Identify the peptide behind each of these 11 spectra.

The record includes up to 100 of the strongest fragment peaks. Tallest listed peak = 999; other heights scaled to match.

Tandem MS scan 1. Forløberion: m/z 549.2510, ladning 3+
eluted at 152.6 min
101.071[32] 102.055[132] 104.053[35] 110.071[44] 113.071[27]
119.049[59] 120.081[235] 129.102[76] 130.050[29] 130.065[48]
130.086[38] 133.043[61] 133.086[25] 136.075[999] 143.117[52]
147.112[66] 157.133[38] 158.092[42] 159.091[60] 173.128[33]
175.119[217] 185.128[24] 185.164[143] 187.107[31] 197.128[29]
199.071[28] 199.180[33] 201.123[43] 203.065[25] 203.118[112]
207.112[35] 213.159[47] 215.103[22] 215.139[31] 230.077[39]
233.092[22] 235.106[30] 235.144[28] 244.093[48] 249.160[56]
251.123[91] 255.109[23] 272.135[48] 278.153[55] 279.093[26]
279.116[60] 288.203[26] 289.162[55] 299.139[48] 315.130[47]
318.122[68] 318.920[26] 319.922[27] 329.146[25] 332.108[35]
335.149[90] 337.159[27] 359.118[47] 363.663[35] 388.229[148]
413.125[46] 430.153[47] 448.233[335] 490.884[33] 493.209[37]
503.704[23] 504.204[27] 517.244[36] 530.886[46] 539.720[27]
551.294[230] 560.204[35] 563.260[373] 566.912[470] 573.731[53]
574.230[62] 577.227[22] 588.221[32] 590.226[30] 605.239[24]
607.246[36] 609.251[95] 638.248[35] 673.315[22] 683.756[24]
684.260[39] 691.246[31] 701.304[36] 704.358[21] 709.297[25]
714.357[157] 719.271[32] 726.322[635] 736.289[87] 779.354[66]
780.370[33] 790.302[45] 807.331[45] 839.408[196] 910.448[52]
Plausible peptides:
1. FMVDNEAIYDIC(+57.02)R [99%]
PTMs: carbamidomethylation on C12; Share of listed intensity explained: 55%; Precursor neutral mass: 1644.731 Da
Matched peaks: 136.075 = imm Y | 726.322 = y5 | 563.260 = y4 | 448.233 = y3 | 120.081 = imm F | 175.119 = y1 | 839.408 = y6 | 102.055 = imm E | 251.123 = a2 | 335.149 = y2 | 736.289 = b6 | 318.122 = y2-NH3 | 133.043 = imm C(cam) | 279.116 = b2 | 910.448 = y7 | 244.093 = internal NE | 430.153 = internal DNEA | 359.118 = internal DNE | 315.130 = internal NEA | 790.302 = b7-NH3 | 807.331 = b7 | 158.092 = y1-NH3 | 230.077 = internal DN | 157.133 = internal AI-CO | 493.209 = b4 | 104.053 = imm M | 363.663 = y5²⁺ | 719.271 = b6-NH3 | 187.107 = internal VD-CO | 590.226 = b5-NH3 | 329.146 = internal VDN | 709.297 = y5-NH3 | 185.128 = internal AI | 215.103 = internal VD

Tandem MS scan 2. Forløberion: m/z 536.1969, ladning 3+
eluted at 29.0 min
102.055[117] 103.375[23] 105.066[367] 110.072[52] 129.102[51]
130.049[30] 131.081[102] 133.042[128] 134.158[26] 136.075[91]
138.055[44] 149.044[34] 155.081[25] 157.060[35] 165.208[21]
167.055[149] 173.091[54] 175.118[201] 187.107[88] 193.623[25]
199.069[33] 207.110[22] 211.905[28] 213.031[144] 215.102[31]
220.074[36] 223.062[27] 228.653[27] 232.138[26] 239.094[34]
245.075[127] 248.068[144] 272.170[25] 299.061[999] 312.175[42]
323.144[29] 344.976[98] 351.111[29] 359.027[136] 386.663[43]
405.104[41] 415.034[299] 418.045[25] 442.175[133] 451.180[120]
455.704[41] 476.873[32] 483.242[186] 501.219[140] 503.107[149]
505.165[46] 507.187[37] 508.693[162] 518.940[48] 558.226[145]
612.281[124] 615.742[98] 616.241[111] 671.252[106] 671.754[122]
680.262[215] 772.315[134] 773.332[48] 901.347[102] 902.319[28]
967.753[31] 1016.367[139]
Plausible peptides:
1. SC(+57.02)EDVDEC(+57.02)EGNHR [99%]
PTMs: carbamidomethylation on C2 and carbamidomethylation on C8; Share of listed intensity explained: 41%; Taxon: Homo sapiens; Precursor neutral mass: 1605.569 Da
Matched peaks: 680.262 = y11²⁺ | 175.118 = y1 | 483.242 = y4 | 508.693 = y8²⁺ | 558.226 = y9²⁺ | 248.068 = b2 | 1016.367 = y8 | 772.315 = y6 | 442.175 = y7-H2O²⁺ | 133.042 = imm C(cam) | 612.281 = y5 | 671.754 = y11-NH3²⁺ | 451.180 = y7²⁺ | 102.055 = imm E | 616.241 = y10²⁺ 13C | 671.252 = y11-H2O²⁺ | 901.347 = y7 | 615.742 = y10²⁺ | 110.072 = imm H | 386.663 = y6²⁺ | 312.175 = y2 | 405.104 = internal C(+57.02)ED | 507.187 = y12³⁺ | 220.074 = a2

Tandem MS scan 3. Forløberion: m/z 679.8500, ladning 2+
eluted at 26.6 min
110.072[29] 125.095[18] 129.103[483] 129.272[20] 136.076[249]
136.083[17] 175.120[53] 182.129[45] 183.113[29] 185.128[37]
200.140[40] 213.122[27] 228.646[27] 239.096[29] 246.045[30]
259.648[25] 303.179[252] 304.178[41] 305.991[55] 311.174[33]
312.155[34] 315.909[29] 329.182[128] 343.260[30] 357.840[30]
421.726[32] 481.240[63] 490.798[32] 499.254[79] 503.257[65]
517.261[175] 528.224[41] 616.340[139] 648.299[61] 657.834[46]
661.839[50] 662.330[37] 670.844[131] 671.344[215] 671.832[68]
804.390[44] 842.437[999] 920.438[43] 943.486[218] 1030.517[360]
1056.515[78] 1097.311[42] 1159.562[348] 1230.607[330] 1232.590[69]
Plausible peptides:
1. KAESTPEIAEQR [99%]
PTMs: none; Share of listed intensity explained: 69%; Taxon: Homo sapiens; Precursor neutral mass: 1357.685 Da
Matched peaks: 842.437 = y7 | 1030.517 = y9 | 1159.562 = y10 | 1230.607 = y11 | 303.179 = y2 | 943.486 = y8 | 671.344 = p-NH3²⁺ | 517.261 = b5 | 616.340 = y5 | 670.844 = p-H2O²⁺ | 329.182 = b3 | 499.254 = b5-H2O | 1056.515 = b10 | 503.257 = y4 | 175.120 = y1 | 182.129 = b2-H2O | 200.140 = b2 | 185.128 = internal IA | 312.155 = b3-NH3 | 311.174 = b3-H2O | 421.726 = y7²⁺ | 183.113 = b2-NH3

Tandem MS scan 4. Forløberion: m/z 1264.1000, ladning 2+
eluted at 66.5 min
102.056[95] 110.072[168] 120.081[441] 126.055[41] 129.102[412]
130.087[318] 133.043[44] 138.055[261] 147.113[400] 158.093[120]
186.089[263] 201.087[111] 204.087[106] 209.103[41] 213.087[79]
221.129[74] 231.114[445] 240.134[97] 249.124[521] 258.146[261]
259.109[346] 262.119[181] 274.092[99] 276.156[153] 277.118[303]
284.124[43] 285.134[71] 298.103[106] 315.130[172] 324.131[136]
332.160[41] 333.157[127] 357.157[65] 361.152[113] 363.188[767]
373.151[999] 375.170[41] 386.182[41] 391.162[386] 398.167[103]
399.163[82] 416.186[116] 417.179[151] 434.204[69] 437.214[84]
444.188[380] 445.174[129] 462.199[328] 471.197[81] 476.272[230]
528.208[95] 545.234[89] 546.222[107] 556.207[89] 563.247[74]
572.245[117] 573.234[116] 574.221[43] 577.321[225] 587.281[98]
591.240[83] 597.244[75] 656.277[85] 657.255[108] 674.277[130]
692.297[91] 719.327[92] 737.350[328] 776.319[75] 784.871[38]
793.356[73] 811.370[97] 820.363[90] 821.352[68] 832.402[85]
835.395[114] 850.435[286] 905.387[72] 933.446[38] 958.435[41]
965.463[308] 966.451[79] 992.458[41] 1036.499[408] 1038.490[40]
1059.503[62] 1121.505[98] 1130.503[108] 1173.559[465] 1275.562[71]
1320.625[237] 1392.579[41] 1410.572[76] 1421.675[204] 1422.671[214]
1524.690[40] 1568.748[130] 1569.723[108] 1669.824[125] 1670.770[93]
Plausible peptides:
1. (+42.01)-PKEFNAETFTFHADIC(+57.02)TLSEK [99%]
PTMs: acetylation on the N-terminus and carbamidomethylation on C16; Share of listed intensity explained: 55%; Taxon: Homo sapiens; Precursor neutral mass: 2526.185 Da
Matched peaks: 373.151 = internal EFN-H2O | 363.188 = y3 | 1173.559 = y10 | 120.081 = imm F | 129.102 = y1-H2O | 1036.499 = y9 | 147.113 = y1 | 391.162 = internal EFN | 737.350 = y6 | 462.199 = internal EFNA | 130.087 = y1-NH3 | 965.463 = y8 | 850.435 = y7 | 258.146 = y2-H2O | 1320.625 = y11 | 476.272 = y4 | 577.321 = y5 | 1422.671 = y12 13C | 1421.675 = y12 | 315.130 = internal NAE | 110.072 = imm H | 276.156 = y2 | 324.131 = internal HAD | 1568.748 = y13 | 333.157 = internal FNA | 835.395 = y14²⁺ | 1121.505 = y19-H2O²⁺ | 587.281 = y10²⁺ | 102.056 = imm E | 437.214 = internal HADI | 471.197 = internal FHAD | 357.157 = internal IC(+57.02)T-H2O | 133.043 = imm C(cam) | 992.458 = y17²⁺ | 386.182 = internal TFH | 375.170 = internal IC(+57.02)T | 784.871 = y13²⁺

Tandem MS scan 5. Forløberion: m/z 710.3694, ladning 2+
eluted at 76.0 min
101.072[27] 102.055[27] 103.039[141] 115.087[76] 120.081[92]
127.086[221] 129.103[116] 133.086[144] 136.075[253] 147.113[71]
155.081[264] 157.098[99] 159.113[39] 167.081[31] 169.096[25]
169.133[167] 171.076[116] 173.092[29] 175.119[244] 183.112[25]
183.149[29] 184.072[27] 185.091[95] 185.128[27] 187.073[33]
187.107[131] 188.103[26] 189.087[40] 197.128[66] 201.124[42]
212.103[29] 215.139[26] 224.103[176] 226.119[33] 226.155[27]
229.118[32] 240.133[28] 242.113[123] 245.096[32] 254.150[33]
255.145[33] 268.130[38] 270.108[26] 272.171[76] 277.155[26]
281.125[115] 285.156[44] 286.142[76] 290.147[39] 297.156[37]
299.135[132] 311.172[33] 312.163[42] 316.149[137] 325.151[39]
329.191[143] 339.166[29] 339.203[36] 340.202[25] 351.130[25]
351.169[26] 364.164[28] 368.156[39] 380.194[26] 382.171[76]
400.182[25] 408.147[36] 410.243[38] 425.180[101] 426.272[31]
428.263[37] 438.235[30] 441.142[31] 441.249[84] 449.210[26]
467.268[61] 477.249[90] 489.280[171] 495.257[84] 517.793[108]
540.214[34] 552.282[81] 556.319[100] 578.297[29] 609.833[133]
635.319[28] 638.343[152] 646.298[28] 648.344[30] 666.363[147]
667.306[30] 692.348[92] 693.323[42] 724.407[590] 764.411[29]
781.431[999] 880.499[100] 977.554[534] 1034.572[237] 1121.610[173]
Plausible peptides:
1. (+43.01)-TGPSGPVGPAGAVGPR [99%]
PTMs: carbamylation on the N-terminus; Share of listed intensity explained: 66%; Taxon: Homo sapiens; Precursor neutral mass: 1418.724 Da
Matched peaks: 781.431 = y9 | 724.407 = y8 | 977.554 = y11 | 155.081 = internal GP | 175.119 = y1 | 1034.572 = y12 | 127.086 = internal GP-CO | 224.103 = internal GPS-H2O | 1121.610 = y13 | 489.280 = y11²⁺ | 169.133 = internal PV-CO | 638.343 = y15²⁺ | 329.191 = y3 | 609.833 = y14²⁺ | 299.135 = b3 | 242.113 = internal GPS | 129.103 = internal VG-CO | 281.125 = b3-H2O | 517.793 = y12²⁺ | 425.180 = b5-H2O | 880.499 = y10 | 556.319 = y6 | 157.098 = internal VG | 185.091 = internal PS | 495.257 = internal PSGPVG | 272.171 = y2 | 197.128 = internal PV | 285.156 = internal GAVG | 312.163 = y3-NH3 | 368.156 = b4-H2O | 297.156 = internal PAGA | 428.263 = y4 | 226.119 = internal GPA | 254.150 = internal GPV | 255.145 = y2-NH3 | 311.172 = internal GPVG | 167.081 = internal PS-H2O | 438.235 = internal PSGPV | 764.411 = y9-NH3 | 339.166 = internal PSGP | 184.072 = b2-H2O | 169.096 = internal PA

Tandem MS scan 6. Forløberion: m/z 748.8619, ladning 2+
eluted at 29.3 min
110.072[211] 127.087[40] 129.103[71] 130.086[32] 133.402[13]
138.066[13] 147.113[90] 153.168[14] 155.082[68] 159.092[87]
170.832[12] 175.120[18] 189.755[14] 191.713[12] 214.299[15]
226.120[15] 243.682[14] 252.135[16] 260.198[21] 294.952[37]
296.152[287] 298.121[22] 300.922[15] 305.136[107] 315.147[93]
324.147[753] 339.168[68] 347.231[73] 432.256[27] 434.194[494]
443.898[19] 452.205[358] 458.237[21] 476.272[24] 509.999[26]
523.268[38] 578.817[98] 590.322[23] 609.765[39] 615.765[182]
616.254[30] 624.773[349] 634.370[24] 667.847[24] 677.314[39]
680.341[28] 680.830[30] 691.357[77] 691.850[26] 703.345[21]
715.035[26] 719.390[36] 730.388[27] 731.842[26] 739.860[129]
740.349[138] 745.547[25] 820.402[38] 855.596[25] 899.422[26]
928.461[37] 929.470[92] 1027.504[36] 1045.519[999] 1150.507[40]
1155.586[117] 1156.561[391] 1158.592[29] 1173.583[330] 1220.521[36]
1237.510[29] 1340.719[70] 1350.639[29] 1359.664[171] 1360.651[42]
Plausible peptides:
1. HWQPQETNESLK [99%]
PTMs: none; Share of listed intensity explained: 73%; Taxon: Homo sapiens; Precursor neutral mass: 1495.709 Da
Matched peaks: 1045.519 = y9 | 324.147 = b2 | 434.194 = b3-H2O | 1156.561 = y10-NH3 | 452.205 = b3 | 1173.583 = y10 | 296.152 = a2 | 110.072 = imm H | 1359.664 = y11 | 740.349 = p-NH3²⁺ | 739.860 = p-H2O²⁺ | 1155.586 = y10-H2O | 315.147 = internal WQ | 147.113 = y1 | 159.092 = imm W | 691.357 = y6 | 347.231 = y3 | 129.103 = y1-H2O | 1150.507 = b9 | 677.314 = b5 | 820.402 = y7 | 523.268 = y9²⁺ | 1027.504 = y9-H2O | 130.086 = y1-NH3 | 1237.510 = b10 | 680.341 = y11²⁺ | 476.272 = y4 | 590.322 = y5 | 260.198 = y2 | 226.120 = internal QP

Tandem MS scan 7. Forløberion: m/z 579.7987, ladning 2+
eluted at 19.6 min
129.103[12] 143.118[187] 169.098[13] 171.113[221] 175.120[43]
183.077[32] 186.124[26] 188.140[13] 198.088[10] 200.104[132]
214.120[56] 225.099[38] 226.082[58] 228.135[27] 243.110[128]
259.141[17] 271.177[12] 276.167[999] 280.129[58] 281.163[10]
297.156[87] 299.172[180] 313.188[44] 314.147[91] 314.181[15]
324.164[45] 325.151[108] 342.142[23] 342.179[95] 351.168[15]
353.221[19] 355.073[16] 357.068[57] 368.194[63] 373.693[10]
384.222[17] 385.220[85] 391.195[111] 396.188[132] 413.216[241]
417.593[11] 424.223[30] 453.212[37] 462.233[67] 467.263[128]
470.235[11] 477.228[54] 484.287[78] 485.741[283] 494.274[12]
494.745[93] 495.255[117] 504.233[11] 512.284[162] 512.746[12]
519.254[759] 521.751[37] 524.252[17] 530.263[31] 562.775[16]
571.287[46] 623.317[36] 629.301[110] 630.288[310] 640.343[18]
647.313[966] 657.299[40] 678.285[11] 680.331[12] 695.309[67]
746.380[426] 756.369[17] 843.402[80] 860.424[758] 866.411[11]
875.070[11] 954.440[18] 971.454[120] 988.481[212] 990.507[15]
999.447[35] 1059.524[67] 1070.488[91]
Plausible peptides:
1. VAQNVQGADTR [99%]
PTMs: none; Share of listed intensity explained: 85%; Taxon: Homo sapiens; Precursor neutral mass: 1157.583 Da
Matched peaks: 276.167 = y2 | 647.313 = y6 | 519.254 = y5 | 860.424 = y8 | 746.380 = y7 | 630.288 = y6-NH3 | 485.741 = y9-H2O²⁺ | 413.216 = b4 | 171.113 = b2 | 988.481 = y9 | 143.118 = a2 | 299.172 = b3 | 512.284 = b5 | 396.188 = b4-NH3 | 200.104 = internal AQ | 243.110 = internal QN | 971.454 = y9-NH3 | 495.255 = b5-NH3 | 391.195 = y3 | 629.301 = y6-H2O | 342.179 = internal QNV | 494.745 = y9²⁺ | 314.147 = internal AQN | 385.220 = a4 | 843.402 = y8-NH3 | 484.287 = a5 | 1059.524 = y10 | 462.233 = y4 | 214.120 = internal NV | 571.287 = p-NH3²⁺ | 324.164 = y6²⁺ | 175.120 = y1 | 521.751 = y10-NH3²⁺ | 623.317 = b6-NH3 | 530.263 = y10²⁺ | 228.135 = internal VQ | 186.124 = internal NV-CO | 640.343 = b6 | 259.141 = y2-NH3 | 494.274 = b5-H2O | 271.177 = a3 | 470.235 = internal QNVQ | 281.163 = b3-H2O | 373.693 = y7²⁺

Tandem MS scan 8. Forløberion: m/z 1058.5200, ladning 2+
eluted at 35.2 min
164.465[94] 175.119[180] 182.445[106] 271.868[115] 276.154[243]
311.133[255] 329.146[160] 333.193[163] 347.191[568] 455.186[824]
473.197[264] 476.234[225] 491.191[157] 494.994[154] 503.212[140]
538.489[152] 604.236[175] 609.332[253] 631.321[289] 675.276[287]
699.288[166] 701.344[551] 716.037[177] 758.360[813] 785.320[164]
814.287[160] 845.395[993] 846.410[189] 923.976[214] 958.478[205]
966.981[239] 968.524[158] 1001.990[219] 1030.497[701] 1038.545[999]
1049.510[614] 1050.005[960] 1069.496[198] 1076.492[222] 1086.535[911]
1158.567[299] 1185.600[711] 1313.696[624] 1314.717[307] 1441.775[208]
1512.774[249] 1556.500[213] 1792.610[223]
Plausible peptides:
1. (+42.01)-SLQDMASRVQLSGPQEAEK [95%]
PTMs: acetylation on the N-terminus; Share of listed intensity explained: 51%; Taxon: Homo sapiens; Precursor neutral mass: 2115.025 Da
Matched peaks: 845.395 = y8 | 1050.005 = p-NH3²⁺ | 1086.535 = y10 | 758.360 = y7 | 1185.600 = y11 | 1030.497 = b9 | 1049.510 = p-H2O²⁺ | 347.191 = y3 | 701.344 = y6 | 1158.567 = b10 | 311.133 = internal QEA-H2O | 276.154 = y2 | 476.234 = y4 | 958.478 = y9 | 1069.496 = y10-NH3 | 329.146 = internal QEA

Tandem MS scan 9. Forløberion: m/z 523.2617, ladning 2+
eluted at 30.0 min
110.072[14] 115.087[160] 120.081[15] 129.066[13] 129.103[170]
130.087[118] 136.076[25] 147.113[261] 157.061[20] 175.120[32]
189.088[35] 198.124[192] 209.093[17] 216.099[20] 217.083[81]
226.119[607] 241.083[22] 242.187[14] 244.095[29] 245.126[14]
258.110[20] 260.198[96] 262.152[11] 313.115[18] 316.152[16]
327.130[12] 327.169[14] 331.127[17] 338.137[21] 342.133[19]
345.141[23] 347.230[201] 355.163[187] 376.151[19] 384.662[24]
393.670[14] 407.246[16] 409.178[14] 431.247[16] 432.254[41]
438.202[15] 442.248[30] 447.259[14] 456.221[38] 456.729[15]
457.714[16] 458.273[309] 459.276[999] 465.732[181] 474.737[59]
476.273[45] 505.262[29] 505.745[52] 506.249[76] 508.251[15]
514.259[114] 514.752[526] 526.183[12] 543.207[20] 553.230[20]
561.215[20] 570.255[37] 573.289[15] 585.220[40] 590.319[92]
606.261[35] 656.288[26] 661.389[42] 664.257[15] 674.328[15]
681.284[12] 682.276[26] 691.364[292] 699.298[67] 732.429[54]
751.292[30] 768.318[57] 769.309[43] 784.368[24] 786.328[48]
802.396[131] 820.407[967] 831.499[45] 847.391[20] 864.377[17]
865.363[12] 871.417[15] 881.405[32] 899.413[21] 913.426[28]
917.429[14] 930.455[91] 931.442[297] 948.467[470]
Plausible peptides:
1. PQETNESLK [99%]
PTMs: none; Share of listed intensity explained: 69%; Taxon: Homo sapiens; Precursor neutral mass: 1044.509 Da
Matched peaks: 820.407 = y7 | 226.119 = b2 | 514.752 = p-NH3²⁺ | 948.467 = y8 | 931.442 = y8-NH3 | 691.364 = y6 | 147.113 = y1 | 347.230 = y3 | 198.124 = a2 | 355.163 = b3 | 465.732 = y8-H2O²⁺ | 129.103 = y1-H2O | 802.396 = y7-H2O | 130.087 = y1-NH3 | 514.259 = p-H2O²⁺ | 260.198 = y2 | 590.319 = y5 | 930.455 = y8-H2O | 217.083 = internal ES | 699.298 = b6 | 474.737 = y8²⁺ | 768.318 = b7-H2O | 786.328 = b7 | 476.273 = y4 | 769.309 = b7-NH3 | 570.255 = b5 | 189.088 = internal ES-CO | 881.405 = b8-H2O | 244.095 = internal NE | 682.276 = b6-NH3 | 345.141 = internal ETN | 899.413 = b8 | 338.137 = b3-NH3 | 258.110 = internal QE | 216.099 = internal TN | 553.230 = b5-NH3 | 313.115 = internal NES-H2O | 209.093 = b2-NH3 | 331.127 = internal NES | 573.289 = y5-NH3 | 871.417 = a8 | 438.202 = b4-H2O | 242.187 = y2-H2O | 327.169 = a3 | 327.130 = internal ETN-H2O | 681.284 = b6-H2O

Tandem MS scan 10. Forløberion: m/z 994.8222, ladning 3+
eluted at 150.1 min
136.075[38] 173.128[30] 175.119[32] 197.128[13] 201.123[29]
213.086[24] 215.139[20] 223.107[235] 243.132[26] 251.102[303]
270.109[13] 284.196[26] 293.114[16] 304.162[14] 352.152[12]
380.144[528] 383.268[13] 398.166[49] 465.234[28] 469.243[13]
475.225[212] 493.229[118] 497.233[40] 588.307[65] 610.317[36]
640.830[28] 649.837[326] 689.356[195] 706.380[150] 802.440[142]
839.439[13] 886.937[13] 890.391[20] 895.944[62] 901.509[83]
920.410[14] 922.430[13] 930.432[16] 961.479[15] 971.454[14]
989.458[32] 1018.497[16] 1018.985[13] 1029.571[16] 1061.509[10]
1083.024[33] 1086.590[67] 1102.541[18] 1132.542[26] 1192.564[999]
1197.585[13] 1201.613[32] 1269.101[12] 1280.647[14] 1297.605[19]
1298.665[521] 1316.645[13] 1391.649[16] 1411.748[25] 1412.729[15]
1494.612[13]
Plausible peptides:
1. MATVASSSSLEKSYELPDGQVITIGNER [90%]
PTMs: none; Share of listed intensity explained: 71%; Taxon: Homo sapiens; Precursor neutral mass: 2981.445 Da
Matched peaks: 380.144 = internal SYE | 1298.665 = y12 | 649.837 = y12²⁺ | 251.102 = internal SY | 223.107 = internal SY-CO | 475.225 = y4 | 689.356 = y6 | 706.380 = y13²⁺ | 802.440 = y7 | 493.229 = internal SYEL | 901.509 = y8 | 1086.590 = y10 | 588.307 = y5 | 895.944 = y16²⁺ | 398.166 = internal PDGQ | 497.233 = internal PDGQV | 136.075 = imm Y | 610.317 = internal PDGQVI | 175.119 = y1 | 1201.613 = y11 | 173.128 = internal TV-CO | 201.123 = internal TV | 640.830 = y12-H2O²⁺ | 243.132 = internal LE | 1411.748 = y13 | 213.086 = internal PD | 215.139 = internal IT | 1029.571 = y9 | 293.114 = internal YE | 304.162 = y2 | 1280.647 = y12-H2O | 270.109 = internal PDG | 886.937 = y16-H2O²⁺ | 197.128 = internal IT-H2O

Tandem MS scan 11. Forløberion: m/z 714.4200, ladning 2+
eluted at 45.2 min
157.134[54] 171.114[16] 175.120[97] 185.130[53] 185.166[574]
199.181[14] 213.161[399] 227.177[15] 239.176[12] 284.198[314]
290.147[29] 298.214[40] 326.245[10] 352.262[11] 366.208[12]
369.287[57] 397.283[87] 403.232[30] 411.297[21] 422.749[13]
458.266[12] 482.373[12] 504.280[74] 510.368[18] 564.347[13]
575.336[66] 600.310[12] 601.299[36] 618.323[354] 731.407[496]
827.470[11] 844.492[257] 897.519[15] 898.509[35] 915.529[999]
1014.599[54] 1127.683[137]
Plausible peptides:
1. (+43.01)-EKLVALLNTLDR [85%]
2. none of these [15%]
PTMs: carbamylation on the N-terminus; Share of listed intensity explained: 95%; Taxon: Homo sapiens; Precursor neutral mass: 1426.825 Da
Matched peaks: 915.529 = y8 | 185.166 = internal LV-CO | 731.407 = y6 | 213.161 = internal LV | 618.323 = y5 | 284.198 = internal LVA | 844.492 = y7 | 1127.683 = y10 | 175.120 = y1 | 397.283 = internal LVAL | 504.280 = y4 | 1014.599 = y9 | 157.134 = internal AL-CO | 185.130 = internal AL | 298.214 = internal ALL | 601.299 = y5-NH3 | 898.509 = y8-NH3 | 403.232 = y3 | 290.147 = y2 | 171.114 = internal VA | 897.519 = y8-H2O | 227.177 = internal LL | 199.181 = internal LL-CO | 564.347 = y10²⁺ | 422.749 = y7²⁺ | 600.310 = y5-H2O | 458.266 = y8²⁺ | 366.208 = y6²⁺ | 827.470 = y7-NH3

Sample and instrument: Source species: Homo sapiens. Ions fragmented via HCD.